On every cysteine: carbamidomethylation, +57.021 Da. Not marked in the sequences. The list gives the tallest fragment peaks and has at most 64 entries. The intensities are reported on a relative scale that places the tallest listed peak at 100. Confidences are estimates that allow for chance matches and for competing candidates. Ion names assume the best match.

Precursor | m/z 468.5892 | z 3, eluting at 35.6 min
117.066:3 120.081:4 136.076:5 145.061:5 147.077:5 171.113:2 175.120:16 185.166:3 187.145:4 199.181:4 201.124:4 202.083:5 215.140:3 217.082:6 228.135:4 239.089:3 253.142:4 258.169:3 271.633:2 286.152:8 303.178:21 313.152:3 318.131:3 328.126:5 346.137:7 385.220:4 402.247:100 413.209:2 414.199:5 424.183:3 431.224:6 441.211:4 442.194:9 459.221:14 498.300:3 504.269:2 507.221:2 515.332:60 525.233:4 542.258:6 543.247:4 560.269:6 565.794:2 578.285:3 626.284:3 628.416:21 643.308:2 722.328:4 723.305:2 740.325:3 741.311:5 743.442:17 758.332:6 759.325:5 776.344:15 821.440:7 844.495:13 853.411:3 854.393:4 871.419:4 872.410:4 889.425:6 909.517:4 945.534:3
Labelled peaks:
117.066 → a2
145.061 → b2
175.120 → y1
187.145 → internal LT-CO
202.083 → internal SN
215.140 → internal LT
217.082 → internal TD
228.135 → internal NL
258.169 → y4^2
286.152 → y2-NH3
303.178 → y2
318.131 → internal TTD
328.126 → b4-H2O
346.137 → b4
385.220 → y3-NH3
402.247 → y3
431.224 → a5
441.211 → b5-H2O
442.194 → b5-NH3
459.221 → b5
498.300 → y4-NH3
515.332 → y4
542.258 → b6-H2O
543.247 → b6-NH3
560.269 → b6
628.416 → y5
643.308 → b7-H2O
743.442 → y6
758.332 → b8-H2O
759.325 → b8-NH3
776.344 → b8
844.495 → y7
871.419 → b9-H2O
872.410 → b9-NH3
889.425 → b9
945.534 → y8
Best candidate: SGSNLTTDLIVQR
Assignment confidence: very high
Chemical formula: C58H102N18O22
Calculated mass: 1402.7416 Da
Precursor mass error: +3.0 ppm
Bonds covered: 10 of 12
Protein's organism: Homo sapiens
Precursor neutral mass: 1402.746 Da

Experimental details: The specimen is from Homo sapiens. Ion dissociation was performed by HCD.